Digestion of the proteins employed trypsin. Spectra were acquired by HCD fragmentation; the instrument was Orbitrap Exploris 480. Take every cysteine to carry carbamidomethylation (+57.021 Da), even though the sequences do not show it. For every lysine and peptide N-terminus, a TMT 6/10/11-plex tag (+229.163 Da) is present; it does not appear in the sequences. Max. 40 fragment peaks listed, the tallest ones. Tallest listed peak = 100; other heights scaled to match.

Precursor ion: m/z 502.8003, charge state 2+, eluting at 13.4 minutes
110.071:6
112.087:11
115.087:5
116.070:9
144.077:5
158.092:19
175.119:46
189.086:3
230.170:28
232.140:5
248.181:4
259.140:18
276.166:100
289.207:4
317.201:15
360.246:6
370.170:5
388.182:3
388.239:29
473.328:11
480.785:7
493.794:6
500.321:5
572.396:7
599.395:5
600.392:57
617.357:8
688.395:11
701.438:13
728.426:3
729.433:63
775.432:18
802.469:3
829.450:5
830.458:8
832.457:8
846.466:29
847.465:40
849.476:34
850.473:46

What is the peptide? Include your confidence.
SALVETR
Est. probability: 95%
Alternative assignments: nothing close

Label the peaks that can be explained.
175.12 [y1]; 276.17 [y2]; 617.36 [y5]; 688.40 [y6]; 317.20 [b1]; 388.24 [b2]; 600.39 [b4]; 729.43 [b5]; 158.09 [y1-NH3]; 259.14 [y2-NH3]; 388.18 [y3-NH3]; 289.21 [a1]; 360.25 [a2]; 473.33 [a3]; 572.40 [a4]; 701.44 [a5]; 493.79 [precursor-H2O 2+]; 112.09 [immonium R-NH3]; 230.17 [tag ion]

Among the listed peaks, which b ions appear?
b1, b2, b4 and b5.

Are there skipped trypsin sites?
Zero missed sites.

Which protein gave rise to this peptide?
Alpha-1-antichymotrypsin (SERPINA3, P01011), residues 384 to 390.